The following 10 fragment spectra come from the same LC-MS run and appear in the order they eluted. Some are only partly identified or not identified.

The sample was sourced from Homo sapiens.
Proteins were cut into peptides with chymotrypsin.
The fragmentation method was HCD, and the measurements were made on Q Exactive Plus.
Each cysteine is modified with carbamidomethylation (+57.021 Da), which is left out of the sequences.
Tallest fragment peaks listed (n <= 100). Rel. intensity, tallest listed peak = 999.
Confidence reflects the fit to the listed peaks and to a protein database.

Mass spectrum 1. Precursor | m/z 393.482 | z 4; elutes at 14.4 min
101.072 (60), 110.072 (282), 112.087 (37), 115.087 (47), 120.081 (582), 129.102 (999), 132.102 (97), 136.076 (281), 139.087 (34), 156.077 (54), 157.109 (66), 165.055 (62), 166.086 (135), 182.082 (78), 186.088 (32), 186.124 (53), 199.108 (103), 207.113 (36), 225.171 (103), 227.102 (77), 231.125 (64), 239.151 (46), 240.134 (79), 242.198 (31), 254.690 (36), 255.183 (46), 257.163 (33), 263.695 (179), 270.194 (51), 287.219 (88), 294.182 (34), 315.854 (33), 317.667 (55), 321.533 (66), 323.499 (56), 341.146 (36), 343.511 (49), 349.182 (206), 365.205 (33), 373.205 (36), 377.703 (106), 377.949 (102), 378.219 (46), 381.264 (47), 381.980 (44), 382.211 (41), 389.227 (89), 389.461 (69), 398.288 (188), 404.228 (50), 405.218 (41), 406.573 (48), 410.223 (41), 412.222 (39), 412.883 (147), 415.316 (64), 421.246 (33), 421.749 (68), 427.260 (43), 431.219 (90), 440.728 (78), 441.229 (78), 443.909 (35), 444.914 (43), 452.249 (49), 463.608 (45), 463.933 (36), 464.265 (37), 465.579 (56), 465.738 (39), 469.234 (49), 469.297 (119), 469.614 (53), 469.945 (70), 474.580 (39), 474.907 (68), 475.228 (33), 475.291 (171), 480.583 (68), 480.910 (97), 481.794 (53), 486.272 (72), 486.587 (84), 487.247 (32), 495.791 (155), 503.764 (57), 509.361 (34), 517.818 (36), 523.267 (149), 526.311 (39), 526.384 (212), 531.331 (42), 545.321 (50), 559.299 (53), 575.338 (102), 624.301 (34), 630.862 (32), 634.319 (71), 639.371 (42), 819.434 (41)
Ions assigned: [(166.086, "y1 +F"), (294.182, "y2 +K"), (634.319, "y5 +PDQ"), (317.667, "y5 2+"), (819.434, "y7 +GK"), (410.223, "y7 2+"), (523.267, "y9 2+ +PE"), (349.182, "y9 3+"), (270.194, "b2 +RI"), (398.288, "b3 +K"), (526.384, "b4 +K"), (263.695, "b4 2+"), (469.297, "b8 2+"), (575.338, "b10 2+ +PD"), (639.371, "b11 2+ +Q"), (404.228, "y3-H2O"), (405.218, "y3-NH3"), (465.738, "y8-H2O 2+"), (381.264, "b3-NH3"), (509.361, "b4-NH3"), (254.690, "b4-H2O 2+"), (255.183, "b4-NH3 2+"), (630.862, "b11-NH3 2+"), (242.198, "a2"), (389.227, "prec-NH3 4+"), (341.146, "int(PDQ)"), (412.222, "int(KPEG)"), (624.301, "int(PEGKPD)"), (101.072, "Imm-Q"), (112.087, "Imm-R-NH3"), (120.081, "Imm-F")]
Candidate sequences:
* RIKKPEGKPDQKF, almost certain, 99%

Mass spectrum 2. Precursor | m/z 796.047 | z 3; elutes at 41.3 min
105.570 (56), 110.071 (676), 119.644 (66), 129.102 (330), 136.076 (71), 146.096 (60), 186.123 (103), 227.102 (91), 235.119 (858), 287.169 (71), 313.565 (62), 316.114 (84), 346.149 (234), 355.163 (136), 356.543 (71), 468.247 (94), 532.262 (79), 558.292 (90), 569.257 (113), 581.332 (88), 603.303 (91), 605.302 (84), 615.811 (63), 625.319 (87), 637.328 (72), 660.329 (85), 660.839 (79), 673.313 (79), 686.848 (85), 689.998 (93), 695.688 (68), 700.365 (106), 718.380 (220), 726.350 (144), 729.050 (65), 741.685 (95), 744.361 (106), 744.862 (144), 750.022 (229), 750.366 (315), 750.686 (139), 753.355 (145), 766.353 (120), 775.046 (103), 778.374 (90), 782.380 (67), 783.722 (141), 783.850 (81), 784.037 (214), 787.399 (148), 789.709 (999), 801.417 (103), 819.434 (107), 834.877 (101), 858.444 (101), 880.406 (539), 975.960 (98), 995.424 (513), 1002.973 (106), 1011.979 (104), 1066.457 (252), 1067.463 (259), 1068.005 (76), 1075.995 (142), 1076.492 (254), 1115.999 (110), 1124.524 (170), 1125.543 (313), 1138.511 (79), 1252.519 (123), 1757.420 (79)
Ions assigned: [(532.262, "y4"), (603.303, "y5 +A"), (766.353, "y6 +Y"), (880.406, "y7 +N"), (995.424, "y8 +N(deam)"), (1066.457, "y9 +A"), (569.257, "y10 2+ +A"), (1252.519, "y11 +D"), (783.850, "y14 2+ +GKE"), (1075.995, "y19 2+"), (1124.524, "y20 2+ +P"), (750.022, "y20 3+"), (235.119, "b2 +HP"), (605.302, "b5 +EQL"), (718.380, "b6 +I"), (819.434, "b7 +T"), (660.329, "b12 2+"), (753.355, "b14 2+ +AN(deam)"), (1002.973, "y18-NH3 2+"), (1115.999, "y20-NH3 2+"), (346.149, "b3-H2O"), (700.365, "b6-H2O"), (801.417, "b7-H2O"), (858.444, "b8-H2O"), (558.292, "b10-H2O 2+"), (615.811, "b11-H2O 2+"), (686.848, "b13-H2O 2+"), (744.361, "b14-H2O 2+"), (744.862, "b14-NH3 2+"), (789.709, "prec-H2O 3+"), (186.123, "int(GK)"), (227.102, "int(PE)"), (287.169, "int(TGK)"), (316.114, "int(EDA)"), (110.071, "Imm-H"), (136.076, "Imm-Y"), (1067.463, "y9 isotope"), (1076.492, "y19 2+ isotope")]
Candidate sequences:
* HPEQLITGKEDAAN(deam)NYARGHY picked at isotope +1, highly likely, 90%

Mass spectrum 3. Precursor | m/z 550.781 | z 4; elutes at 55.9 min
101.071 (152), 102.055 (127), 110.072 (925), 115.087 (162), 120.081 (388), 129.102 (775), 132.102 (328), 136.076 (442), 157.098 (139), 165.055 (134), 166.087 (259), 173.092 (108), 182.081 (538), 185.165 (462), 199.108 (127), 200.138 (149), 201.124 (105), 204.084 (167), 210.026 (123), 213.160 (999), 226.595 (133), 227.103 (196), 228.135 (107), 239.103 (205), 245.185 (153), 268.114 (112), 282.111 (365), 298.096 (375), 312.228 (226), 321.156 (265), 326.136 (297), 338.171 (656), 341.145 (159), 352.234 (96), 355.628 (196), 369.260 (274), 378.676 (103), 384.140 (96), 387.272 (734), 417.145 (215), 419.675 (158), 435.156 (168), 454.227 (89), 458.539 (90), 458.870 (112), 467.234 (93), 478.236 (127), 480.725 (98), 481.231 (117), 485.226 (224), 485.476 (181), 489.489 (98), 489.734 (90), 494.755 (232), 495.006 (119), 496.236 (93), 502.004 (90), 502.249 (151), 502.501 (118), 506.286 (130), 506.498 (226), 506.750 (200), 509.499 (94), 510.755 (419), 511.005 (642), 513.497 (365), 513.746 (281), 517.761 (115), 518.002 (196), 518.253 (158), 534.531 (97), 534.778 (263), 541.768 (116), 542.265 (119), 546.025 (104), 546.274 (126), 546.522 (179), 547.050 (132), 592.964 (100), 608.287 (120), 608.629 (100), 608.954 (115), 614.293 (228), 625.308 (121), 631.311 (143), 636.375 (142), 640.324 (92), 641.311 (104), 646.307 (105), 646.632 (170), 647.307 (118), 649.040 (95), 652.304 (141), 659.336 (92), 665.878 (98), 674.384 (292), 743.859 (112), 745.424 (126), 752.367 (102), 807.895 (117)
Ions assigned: [(132.102, "y1 +L"), (245.185, "y2 +L"), (745.424, "y13 2+"), (298.096, "b2 +HC"), (435.156, "b3 +H"), (282.111, "b4 2+ +Q"), (355.628, "b5 2+ +M(ox)"), (384.140, "b6 2+ +G"), (458.539, "b11 3+"), (496.236, "b12 3+ +L"), (807.895, "b13 2+ +K"), (614.293, "b15 3+ +PE"), (652.304, "b16 3+ +N"), (417.145, "b3-H2O"), (534.531, "prec-CH4SO 4+"), (546.025, "prec-H2O 4+"), (546.274, "prec-NH3 4+"), (101.071, "Imm-Q"), (102.055, "Imm-E"), (110.072, "Imm-H"), (458.870, "b11 3+ isotope"), (534.778, "prec-CH4SO 4+ isotope"), (546.522, "prec-NH3 4+ isotope")]
Candidate sequences:
* HCHQM(ox)GVVHRDLKPENLL picked at isotope +1, almost certain, 99%

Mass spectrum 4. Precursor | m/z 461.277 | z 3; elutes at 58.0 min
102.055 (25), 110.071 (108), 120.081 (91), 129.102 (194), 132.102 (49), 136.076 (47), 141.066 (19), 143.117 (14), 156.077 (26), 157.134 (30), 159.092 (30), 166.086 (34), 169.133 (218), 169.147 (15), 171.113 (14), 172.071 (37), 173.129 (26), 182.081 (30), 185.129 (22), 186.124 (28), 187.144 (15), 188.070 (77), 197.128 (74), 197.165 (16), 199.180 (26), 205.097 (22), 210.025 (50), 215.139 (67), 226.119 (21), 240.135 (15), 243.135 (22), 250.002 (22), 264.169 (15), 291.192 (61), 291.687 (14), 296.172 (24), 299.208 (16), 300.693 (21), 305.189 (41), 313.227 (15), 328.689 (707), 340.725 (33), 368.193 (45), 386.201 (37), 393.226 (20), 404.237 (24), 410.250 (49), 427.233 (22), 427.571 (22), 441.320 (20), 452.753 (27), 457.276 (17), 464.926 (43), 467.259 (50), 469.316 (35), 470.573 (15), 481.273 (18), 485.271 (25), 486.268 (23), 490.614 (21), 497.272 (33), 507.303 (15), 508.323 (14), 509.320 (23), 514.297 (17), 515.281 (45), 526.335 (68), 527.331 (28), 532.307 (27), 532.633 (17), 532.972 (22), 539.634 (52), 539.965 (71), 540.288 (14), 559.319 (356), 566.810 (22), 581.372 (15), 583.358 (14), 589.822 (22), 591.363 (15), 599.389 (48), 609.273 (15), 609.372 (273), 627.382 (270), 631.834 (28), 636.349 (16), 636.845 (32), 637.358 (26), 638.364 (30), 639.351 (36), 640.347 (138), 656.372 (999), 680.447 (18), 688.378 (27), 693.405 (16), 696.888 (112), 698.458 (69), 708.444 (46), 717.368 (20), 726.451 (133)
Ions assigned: [(559.319, "y5"), (656.372, "y6 +P"), (328.689, "y6 2+"), (299.208, "b3 +KIG"), (469.316, "b5 +GI"), (526.335, "b6 +G"), (627.382, "b7 +T"), (726.451, "b8 +V"), (386.201, "y3-NH3"), (638.364, "y6-H2O"), (639.351, "y6-NH3"), (508.323, "b6-H2O"), (609.372, "b7-H2O"), (305.189, "b7-H2O 2+"), (708.444, "b8-H2O"), (441.320, "a5"), (599.389, "a7"), (698.458, "a8"), (143.117, "int(IG-CO)"), (169.133, "int(VP-CO)"), (171.113, "int(IG)"), (197.128, "int(VP)"), (410.250, "int(PVGR)"), (509.320, "int(PVGRV)"), (102.055, "Imm-E")]
Candidate sequences:
* KIGGIGTVPVGRVE, highly likely, 90%

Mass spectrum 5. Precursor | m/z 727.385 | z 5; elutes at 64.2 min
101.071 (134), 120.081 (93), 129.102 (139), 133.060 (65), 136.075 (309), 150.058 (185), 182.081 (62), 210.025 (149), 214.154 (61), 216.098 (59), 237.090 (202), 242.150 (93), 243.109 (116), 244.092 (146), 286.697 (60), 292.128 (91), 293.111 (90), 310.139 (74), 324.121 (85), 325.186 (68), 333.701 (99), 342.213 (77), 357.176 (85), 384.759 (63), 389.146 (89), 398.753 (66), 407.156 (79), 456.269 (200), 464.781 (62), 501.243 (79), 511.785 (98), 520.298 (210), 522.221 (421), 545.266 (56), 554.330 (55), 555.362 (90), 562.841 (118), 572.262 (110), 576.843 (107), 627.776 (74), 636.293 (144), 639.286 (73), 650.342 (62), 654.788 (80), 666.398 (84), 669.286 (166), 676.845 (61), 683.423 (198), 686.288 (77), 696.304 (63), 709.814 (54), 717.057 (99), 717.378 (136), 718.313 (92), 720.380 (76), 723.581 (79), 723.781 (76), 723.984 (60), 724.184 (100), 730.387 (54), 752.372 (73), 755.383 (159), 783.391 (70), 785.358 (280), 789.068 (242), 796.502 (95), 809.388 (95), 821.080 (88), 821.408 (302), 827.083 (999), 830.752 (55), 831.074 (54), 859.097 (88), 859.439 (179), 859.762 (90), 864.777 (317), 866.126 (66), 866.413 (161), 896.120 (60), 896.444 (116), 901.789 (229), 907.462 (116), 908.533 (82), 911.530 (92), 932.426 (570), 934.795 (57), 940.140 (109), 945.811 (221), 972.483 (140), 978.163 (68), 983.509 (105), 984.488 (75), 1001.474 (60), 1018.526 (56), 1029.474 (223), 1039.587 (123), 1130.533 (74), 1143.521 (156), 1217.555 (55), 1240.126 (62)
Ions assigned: [(972.483, "y8"), (650.342, "y11 2+ +AQK"), (1018.526, "y17 2+"), (755.383, "y19 3+ +DL"), (789.068, "y20 3+ +T"), (1240.126, "y21 2+ +N"), (827.083, "y21 3+"), (864.777, "y22 3+ +I"), (907.462, "y23 3+ +Q"), (945.811, "y24 3+ +D"), (983.509, "y25 3+ +I"), (129.102, "b2 2+ +KK"), (555.362, "b5 +ANL"), (683.423, "b6 +Q"), (342.213, "b6 2+"), (796.502, "b7 +I"), (398.753, "b7 2+"), (911.530, "b8 +D"), (456.269, "b8 2+"), (1039.587, "b9 +Q"), (520.298, "b9 2+"), (576.843, "b10 2+ +I"), (242.150, "y2-H2O"), (896.444, "y15-NH3 2+"), (666.398, "b6-NH3"), (333.701, "b6-NH3 2+"), (511.785, "b9-NH3 2+"), (723.581, "prec-NH3 5+"), (357.176, "int(QID)"), (101.071, "Imm-Q"), (723.781, "prec-NH3 5+ isotope"), (723.984, "prec-NH3 5+ 2nd isotope"), (724.184, "prec-NH3 5+ 3rd isotope")]
Candidate sequences:
* KKANLQIDQINTDLNLERSHAQKNENARQQL picked at isotope +2, more likely than not, 80%
* KKANLQIDQIN(deam)TDLNLERSHAQKNENARQQL picked at isotope +1, less likely, 5%
Deamidation and a 13C precursor both add about 1 Da.

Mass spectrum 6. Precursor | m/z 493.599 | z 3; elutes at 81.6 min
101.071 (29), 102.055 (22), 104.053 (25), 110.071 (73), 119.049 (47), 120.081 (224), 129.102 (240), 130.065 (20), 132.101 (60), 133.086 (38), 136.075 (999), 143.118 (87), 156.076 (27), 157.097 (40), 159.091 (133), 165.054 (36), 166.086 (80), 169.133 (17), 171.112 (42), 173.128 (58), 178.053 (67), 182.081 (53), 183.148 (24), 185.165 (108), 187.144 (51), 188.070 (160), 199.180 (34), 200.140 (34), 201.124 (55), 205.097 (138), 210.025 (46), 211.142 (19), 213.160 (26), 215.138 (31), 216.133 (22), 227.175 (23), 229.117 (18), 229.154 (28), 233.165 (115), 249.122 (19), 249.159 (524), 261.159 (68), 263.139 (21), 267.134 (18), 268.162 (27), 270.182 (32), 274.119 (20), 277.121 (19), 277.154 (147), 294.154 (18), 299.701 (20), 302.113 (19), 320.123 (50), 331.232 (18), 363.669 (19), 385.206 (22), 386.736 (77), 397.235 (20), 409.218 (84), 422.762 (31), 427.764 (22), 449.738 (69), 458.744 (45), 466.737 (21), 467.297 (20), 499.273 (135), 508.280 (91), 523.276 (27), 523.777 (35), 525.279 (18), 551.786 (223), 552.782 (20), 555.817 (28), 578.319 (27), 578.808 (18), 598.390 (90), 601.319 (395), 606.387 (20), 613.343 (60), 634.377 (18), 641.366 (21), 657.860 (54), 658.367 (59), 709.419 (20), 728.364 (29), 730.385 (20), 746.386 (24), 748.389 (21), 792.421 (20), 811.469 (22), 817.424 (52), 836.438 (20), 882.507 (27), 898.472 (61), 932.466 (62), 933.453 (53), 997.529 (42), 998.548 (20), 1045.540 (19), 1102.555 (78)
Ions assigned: [(205.097, "y1 +W"), (320.123, "y2 +D"), (746.386, "y6"), (817.424, "y7 +A"), (409.218, "y7 2+"), (932.466, "y8 +D"), (466.737, "y8 2+"), (1045.540, "y9 +L"), (523.276, "y9 2+"), (1102.555, "y10 +G"), (551.786, "y10 2+"), (601.319, "y11 2+ +V"), (657.860, "y12 2+ +L"), (277.154, "b2 +YL"), (302.113, "y2-H2O"), (249.159, "a2"), (129.102, "int(VG-CO)"), (143.118, "int(GL-CO)"), (157.097, "int(VG)"), (171.112, "int(GL)"), (185.165, "int(LV-CO)"), (200.140, "int(KA)"), (201.124, "int(LD-CO)"), (213.160, "int(LV)"), (229.117, "int(LD)"), (270.182, "int(LVG)"), (385.206, "int(VGLD)"), (136.075, "Imm-Y"), (159.091, "Imm-W"), (523.777, "y9 2+ isotope"), (658.367, "y12 2+ isotope")]
Candidate sequences:
* YLVGLDARKAADW picked at isotope +1, almost certain, 99%

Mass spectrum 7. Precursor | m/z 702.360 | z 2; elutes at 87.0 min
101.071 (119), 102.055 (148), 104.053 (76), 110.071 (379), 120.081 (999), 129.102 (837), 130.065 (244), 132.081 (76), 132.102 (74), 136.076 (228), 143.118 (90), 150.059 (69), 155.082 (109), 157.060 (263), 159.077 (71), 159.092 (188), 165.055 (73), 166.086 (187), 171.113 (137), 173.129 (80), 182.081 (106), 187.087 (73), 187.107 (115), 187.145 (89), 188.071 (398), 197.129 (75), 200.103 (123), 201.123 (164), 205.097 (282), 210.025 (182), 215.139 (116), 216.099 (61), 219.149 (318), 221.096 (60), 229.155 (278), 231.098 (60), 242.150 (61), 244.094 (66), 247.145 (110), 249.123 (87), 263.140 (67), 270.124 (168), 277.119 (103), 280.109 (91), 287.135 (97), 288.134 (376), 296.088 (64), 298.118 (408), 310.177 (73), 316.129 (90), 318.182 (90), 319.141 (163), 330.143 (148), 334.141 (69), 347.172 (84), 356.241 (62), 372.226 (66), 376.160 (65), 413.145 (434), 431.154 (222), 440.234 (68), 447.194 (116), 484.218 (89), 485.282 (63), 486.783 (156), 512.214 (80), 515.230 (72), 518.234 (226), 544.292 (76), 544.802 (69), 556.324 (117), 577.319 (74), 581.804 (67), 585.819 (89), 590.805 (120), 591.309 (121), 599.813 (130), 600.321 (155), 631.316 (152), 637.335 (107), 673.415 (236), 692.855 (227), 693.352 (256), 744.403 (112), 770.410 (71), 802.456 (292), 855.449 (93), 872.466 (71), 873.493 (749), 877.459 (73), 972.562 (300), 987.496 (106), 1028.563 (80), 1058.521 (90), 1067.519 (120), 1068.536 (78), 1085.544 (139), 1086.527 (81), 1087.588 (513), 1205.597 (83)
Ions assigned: [(205.097, "y1 +W"), (318.182, "y2 +I"), (673.415, "y5 +ARK"), (802.456, "y6 +E"), (873.493, "y7 +A"), (972.562, "y8 +V"), (486.783, "y8 2+"), (1087.588, "y9 +D"), (544.292, "y9 2+"), (637.335, "y10 2+ +W"), (316.129, "b2 +EW"), (431.154, "b3 +D"), (1085.544, "b9"), (599.813, "b10 2+ +I"), (187.087, "y1-H2O"), (298.118, "b2-H2O"), (413.145, "b3-H2O"), (512.214, "b4-H2O"), (1067.519, "b9-H2O"), (590.805, "b10-H2O 2+"), (102.055, "a1"), (288.134, "a2"), (692.855, "prec-H2O 2+"), (693.352, "prec-NH3 2+"), (356.241, "int(ARK)"), (485.282, "int(EARK)"), (159.092, "Imm-W"), (591.309, "b10-H2O 2+ isotope")]
Candidate sequences:
* EWDVAEARKIW picked at isotope +1, almost certain, 99%

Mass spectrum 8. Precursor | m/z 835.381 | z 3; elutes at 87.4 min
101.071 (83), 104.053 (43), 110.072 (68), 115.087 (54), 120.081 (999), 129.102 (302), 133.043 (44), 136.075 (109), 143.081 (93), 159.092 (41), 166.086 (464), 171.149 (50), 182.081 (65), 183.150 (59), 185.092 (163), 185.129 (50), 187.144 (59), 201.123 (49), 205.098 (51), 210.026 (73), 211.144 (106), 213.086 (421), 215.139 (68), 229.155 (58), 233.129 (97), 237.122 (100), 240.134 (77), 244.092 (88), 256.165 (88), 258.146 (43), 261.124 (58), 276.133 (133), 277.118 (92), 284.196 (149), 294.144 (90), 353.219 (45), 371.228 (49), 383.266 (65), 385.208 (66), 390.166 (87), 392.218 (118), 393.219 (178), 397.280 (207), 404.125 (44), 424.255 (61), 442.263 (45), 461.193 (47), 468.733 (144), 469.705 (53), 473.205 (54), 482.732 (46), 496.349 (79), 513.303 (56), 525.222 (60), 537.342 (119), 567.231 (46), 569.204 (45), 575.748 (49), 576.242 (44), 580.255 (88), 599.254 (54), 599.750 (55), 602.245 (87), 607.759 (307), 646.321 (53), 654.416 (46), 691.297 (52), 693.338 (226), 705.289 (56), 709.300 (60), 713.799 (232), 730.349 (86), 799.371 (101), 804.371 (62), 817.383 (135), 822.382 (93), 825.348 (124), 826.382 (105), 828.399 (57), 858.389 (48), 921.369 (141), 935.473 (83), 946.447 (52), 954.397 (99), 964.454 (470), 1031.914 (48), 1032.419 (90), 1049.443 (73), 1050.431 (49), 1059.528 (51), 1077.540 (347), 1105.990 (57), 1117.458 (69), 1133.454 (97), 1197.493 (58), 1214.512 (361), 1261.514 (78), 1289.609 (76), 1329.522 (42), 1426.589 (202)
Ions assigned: [(166.086, "y1 +F"), (294.144, "y2 +Q"), (569.204, "y4 +CD"), (825.348, "y6 +KQ"), (954.397, "y7 +Q(deam)"), (1117.458, "y8 +Y"), (1214.512, "y9 +P"), (607.759, "y9 2+"), (1426.589, "y11 +PD"), (713.799, "y11 2+"), (143.081, "b2 +AA"), (256.165, "b3 +L"), (385.208, "b4 +E"), (513.303, "b5 +K"), (730.349, "b7 +GC"), (817.383, "b8 +S"), (964.454, "b9 +F"), (482.732, "b9 2+"), (1077.540, "b10 +L"), (1289.609, "b12 +PD"), (276.133, "y2-H2O"), (277.118, "y2-NH3"), (1197.493, "y9-NH3"), (705.289, "y11-NH3 2+"), (799.371, "b8-H2O"), (946.447, "b9-H2O"), (1059.528, "b10-H2O"), (115.087, "a2"), (183.150, "int(LP-CO)"), (185.092, "int(PD-CO)"), (185.129, "int(AL)"), (211.144, "int(LP)"), (213.086, "int(PD)"), (233.129, "int(PY-CO)"), (240.134, "int(EK-H2O)"), (244.092, "int(DQ)"), (258.146, "int(EK)"), (261.124, "int(PY)"), (353.219, "int(LEK-H2O)"), (371.228, "int(LEK)"), (390.166, "int(PYQ(deam))"), (404.125, "int(QCD)"), (442.263, "int(ALEK)"), (473.205, "int(PDPY)"), (602.245, "int(PDPYQ(deam))"), (646.321, "int(PYQ(deam)KQ)"), (101.071, "Imm-Q"), (120.081, "Imm-F"), (133.043, "Imm-C(cam)"), (136.075, "Imm-Y")]
Candidate sequences:
* AALEKGCSFLPDPYQ(deam)KQCDQF picked at isotope +1, highly likely, 85%

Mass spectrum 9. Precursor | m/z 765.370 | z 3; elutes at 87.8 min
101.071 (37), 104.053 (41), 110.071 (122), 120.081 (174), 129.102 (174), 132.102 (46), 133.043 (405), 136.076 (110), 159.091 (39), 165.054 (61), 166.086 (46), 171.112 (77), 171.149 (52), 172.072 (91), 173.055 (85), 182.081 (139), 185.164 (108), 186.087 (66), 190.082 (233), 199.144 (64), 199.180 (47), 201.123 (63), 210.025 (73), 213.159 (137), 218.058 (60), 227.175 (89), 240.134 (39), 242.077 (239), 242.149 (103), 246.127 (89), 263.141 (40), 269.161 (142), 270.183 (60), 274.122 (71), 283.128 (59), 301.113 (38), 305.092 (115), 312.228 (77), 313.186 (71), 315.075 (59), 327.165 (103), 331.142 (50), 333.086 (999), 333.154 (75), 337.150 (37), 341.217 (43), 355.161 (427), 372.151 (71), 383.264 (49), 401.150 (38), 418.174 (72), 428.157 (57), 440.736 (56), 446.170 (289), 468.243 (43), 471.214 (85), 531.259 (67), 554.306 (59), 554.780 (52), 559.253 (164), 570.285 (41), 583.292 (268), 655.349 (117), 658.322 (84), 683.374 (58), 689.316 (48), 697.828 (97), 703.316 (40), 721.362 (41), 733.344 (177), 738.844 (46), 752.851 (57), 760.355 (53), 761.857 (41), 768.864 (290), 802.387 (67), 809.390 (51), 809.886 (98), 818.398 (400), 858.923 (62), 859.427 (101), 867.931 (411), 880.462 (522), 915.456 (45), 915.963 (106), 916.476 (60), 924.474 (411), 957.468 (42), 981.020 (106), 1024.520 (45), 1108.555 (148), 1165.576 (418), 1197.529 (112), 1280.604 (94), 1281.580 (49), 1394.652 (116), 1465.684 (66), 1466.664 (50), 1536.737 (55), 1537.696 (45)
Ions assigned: [(132.102, "y1 +L"), (269.161, "y2 +H"), (554.306, "y4 +RE"), (655.349, "y5 +T"), (880.462, "y7 +PQ"), (440.736, "y7 2+"), (1108.555, "y9 +PM"), (554.780, "y9 2+"), (1165.576, "y10 +G"), (583.292, "y10 2+"), (1280.604, "y11 +D"), (1394.652, "y12 +N"), (697.828, "y12 2+"), (1465.684, "y13 +A"), (733.344, "y13 2+"), (768.864, "y14 2+ +A"), (818.398, "y15 2+ +V"), (867.931, "y16 2+ +V"), (924.474, "y17 2+ +L"), (981.020, "y18 2+ +I"), (173.055, "b2 +DG"), (333.086, "b3 +C"), (446.170, "b4 +I"), (559.253, "b5 +L"), (658.322, "b6 +V"), (689.316, "y12-NH3 2+"), (760.355, "y14-NH3 2+"), (809.390, "y15-H2O 2+"), (809.886, "y15-NH3 2+"), (858.923, "y16-H2O 2+"), (859.427, "y16-NH3 2+"), (915.963, "y17-NH3 2+"), (315.075, "b3-H2O"), (428.157, "b4-H2O"), (305.092, "a3"), (418.174, "a4"), (531.259, "a5"), (171.112, "int(VA)"), (171.149, "int(VV-CO)"), (185.164, "int(LV-CO)"), (186.087, "int(AN)"), (199.144, "int(VV)"), (199.180, "int(IL-CO)"), (213.159, "int(LV)"), (218.058, "int(GC)"), (227.175, "int(IL)"), (242.149, "int(VAA)"), (246.127, "int(CI-CO)"), (270.183, "int(VVA)"), (274.122, "int(CI)"), (301.113, "int(AND)"), (312.228, "int(LVV)"), (327.165, "int(PQT)"), (331.142, "int(GCI)"), (341.217, "int(VVAA)"), (372.151, "int(AAND)"), (383.264, "int(LVVA)"), (401.150, "int(DGPM)"), (101.071, "Imm-Q"), (104.053, "Imm-M"), (110.071, "Imm-H"), (133.043, "Imm-C(cam)")]
Candidate sequences:
* DGCILVVAANDGPMPQTREHL picked at isotope +1, highly likely, 90%

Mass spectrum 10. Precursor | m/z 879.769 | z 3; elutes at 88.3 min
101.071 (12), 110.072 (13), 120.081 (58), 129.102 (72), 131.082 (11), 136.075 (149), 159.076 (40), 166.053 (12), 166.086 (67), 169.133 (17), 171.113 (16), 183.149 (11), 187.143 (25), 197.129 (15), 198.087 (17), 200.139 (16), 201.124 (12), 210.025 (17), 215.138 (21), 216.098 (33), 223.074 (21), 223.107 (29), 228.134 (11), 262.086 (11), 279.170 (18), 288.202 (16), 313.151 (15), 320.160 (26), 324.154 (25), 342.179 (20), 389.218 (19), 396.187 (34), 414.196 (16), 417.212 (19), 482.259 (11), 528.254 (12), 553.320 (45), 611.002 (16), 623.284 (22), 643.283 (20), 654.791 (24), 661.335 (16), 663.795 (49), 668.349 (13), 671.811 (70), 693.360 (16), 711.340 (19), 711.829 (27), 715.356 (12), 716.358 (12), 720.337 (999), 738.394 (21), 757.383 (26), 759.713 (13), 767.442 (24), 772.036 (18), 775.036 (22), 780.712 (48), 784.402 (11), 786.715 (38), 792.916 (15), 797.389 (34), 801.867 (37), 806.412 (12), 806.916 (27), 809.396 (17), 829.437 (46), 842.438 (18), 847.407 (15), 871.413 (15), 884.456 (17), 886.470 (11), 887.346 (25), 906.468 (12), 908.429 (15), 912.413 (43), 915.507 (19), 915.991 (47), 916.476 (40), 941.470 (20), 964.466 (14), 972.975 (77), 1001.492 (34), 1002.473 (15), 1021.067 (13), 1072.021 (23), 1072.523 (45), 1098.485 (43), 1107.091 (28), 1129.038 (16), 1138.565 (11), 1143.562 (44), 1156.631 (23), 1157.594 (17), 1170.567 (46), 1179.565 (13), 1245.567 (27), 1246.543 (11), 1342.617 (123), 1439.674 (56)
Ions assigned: [(166.086, "y1 +F"), (279.170, "y2 +I"), (806.412, "y7"), (716.358, "b6"), (829.437, "b7 +I"), (886.470, "b8 +G"), (1001.492, "b9 +D"), (1072.523, "b10 +A"), (1143.562, "b11 +A"), (693.360, "b13 2+ +KN"), (757.383, "b14 2+ +Q"), (806.916, "b15 2+ +V"), (842.438, "b16 2+ +A"), (972.975, "b18 2+ +M(ox)N"), (1072.021, "b20 2+ +PT"), (1129.038, "b21 2+ +N"), (1179.565, "b22 2+ +T"), (809.396, "y15-H2O 2+"), (528.254, "b10-NH3 2+"), (964.466, "b18-NH3 2+"), (1170.567, "b22-H2O 2+"), (101.071, "Imm-Q"), (120.081, "Imm-F")]
Candidate sequences:
* TDTERLIGDAAKNQVAM(ox)NPTNTIF picked at isotope +1, almost certain, 99%